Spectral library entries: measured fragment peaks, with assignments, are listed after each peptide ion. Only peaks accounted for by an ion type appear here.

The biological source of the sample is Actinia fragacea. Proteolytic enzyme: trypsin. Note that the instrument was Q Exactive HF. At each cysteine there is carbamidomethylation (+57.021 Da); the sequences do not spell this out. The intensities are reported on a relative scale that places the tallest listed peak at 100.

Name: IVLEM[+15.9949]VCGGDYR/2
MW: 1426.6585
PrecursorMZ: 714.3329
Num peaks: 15
175.118 8 y1
185.164 100 a2
213.159 85 b2
326.242 11 b3
338.181 38 y2
390.167 9 int. LEM[+15.9949]
567.248 17 y5
727.277 43 y6
826.347 23 y7
909.380 15 y8-CH4SO
973.378 17 y8
1038.422 14 y9-CH4SO
1102.420 22 y9
1151.509 34 y10-CH4SO
1215.499 18 y10
Estimated probability: 90%

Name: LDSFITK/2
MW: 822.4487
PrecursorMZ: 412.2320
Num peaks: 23
120.081 60 F immonium
129.102 32 y1-H2O
130.086 16 y1-NH3
147.112 33 y1
201.123 46 a2
207.112 24 int. SF-CO
215.139 10 int. IT
229.118 35 b2
230.149 14 y2-H2O
235.107 22 int. SF
248.160 81 y2
316.150 5 b3
332.123 38 int. DSF-H2O
348.191 8 int. SFI
350.134 32 int. DSF
361.244 29 y3
362.206 5 int. FIT
449.238 6 int. SFIT
463.217 11 b4
508.311 13 y4
595.343 69 y5
692.359 20 y6-H2O
710.369 100 y6
Estimated probability: 99%

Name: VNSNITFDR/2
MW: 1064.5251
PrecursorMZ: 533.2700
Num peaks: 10
120.080 78 F immonium
175.118 76 y1
197.091 15 b2-NH3
214.118 25 b2
538.260 100 y4
651.345 17 y5
765.383 19 y6
852.415 64 y7
966.462 14 y8
967.461 17 y8 iso1
Estimated probability: 99%

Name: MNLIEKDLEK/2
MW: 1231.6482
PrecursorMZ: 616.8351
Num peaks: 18
104.053 59 M immonium
129.102 54 y1-H2O
130.086 18 y1-NH3
147.112 29 y1
229.063 14 b2-NH3
246.089 100 b2
258.143 22 y2-H2O
359.173 50 b3
371.229 10 y3-H2O
389.236 16 y3
486.250 14 y4-H2O
504.262 11 y4
551.307 21 y9 2+
632.356 23 y5
761.399 55 y6
874.484 59 y7
987.566 38 y8
1101.608 15 y9
Estimated probability: 90%